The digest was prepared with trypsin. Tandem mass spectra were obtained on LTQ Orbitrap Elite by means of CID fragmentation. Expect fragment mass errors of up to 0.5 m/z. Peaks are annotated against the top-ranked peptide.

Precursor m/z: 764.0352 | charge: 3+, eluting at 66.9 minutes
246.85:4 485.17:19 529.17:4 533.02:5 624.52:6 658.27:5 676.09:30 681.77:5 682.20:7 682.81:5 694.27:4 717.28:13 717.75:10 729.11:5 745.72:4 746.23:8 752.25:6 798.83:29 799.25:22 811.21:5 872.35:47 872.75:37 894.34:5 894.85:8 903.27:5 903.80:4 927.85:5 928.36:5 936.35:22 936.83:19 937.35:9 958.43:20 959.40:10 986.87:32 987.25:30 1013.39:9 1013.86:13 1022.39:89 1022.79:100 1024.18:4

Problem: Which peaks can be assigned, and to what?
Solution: 1022.79 y18^2, 872.35 y15^2, 986.87 y17^2, 798.83 y14^2, 936.35 y16^2, 485.17 y4, 717.28 y13^2, 1013.39 y18-H2O^2, 624.52 y11^2, 811.21 y7, 928.36 b8, 903.27 b16^2, 681.77 y12^2, 694.27 b6

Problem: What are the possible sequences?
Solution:
- FVATQFYADIEGHPNDPNVR (confidence 0.99)

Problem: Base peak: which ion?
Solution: The peak at m/z 1022.79 belongs to y18^2, i.e. the last 18 residues (ATQFYADIEGHPNDPNVR), charge 2+.

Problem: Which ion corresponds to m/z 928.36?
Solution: The ion at m/z 928.36 is b8, corresponding to the first 8 residues (FVATQFYA), charge 1+.